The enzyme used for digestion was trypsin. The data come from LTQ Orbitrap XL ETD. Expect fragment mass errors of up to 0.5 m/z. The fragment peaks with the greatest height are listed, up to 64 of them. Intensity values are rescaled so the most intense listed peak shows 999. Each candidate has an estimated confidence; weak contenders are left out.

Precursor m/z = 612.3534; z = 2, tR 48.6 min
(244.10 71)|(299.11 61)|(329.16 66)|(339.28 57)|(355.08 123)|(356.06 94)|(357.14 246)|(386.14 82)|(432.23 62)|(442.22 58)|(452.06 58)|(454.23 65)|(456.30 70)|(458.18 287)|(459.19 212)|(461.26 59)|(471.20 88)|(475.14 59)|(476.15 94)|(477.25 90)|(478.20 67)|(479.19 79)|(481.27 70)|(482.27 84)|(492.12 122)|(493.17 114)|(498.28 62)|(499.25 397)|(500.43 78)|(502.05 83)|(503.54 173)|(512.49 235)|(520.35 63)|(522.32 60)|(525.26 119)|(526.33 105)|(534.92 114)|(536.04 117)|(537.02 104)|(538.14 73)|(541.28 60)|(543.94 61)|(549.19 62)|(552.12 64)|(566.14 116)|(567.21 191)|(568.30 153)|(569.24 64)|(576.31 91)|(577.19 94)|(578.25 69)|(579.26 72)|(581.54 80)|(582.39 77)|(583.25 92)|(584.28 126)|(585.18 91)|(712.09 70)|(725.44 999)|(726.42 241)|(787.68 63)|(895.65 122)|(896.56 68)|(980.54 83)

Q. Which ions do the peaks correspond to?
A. y2 (244.10); b3 (329.16); y3-H2O (339.28); y3 (357.14); b4 (386.14); a5 (471.20); b5-H2O (481.27); b5-NH3 (482.27); b5 (499.25); b5 isotope (500.43); y10++ (512.49); y5 (541.28); b6-NH3 (579.26); y7 (725.44); y7 isotope (726.42); y9 (895.65); y9 isotope (896.56); b10 (980.54)

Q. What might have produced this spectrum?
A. AEQGLPSALLPK
Match probability: 0.99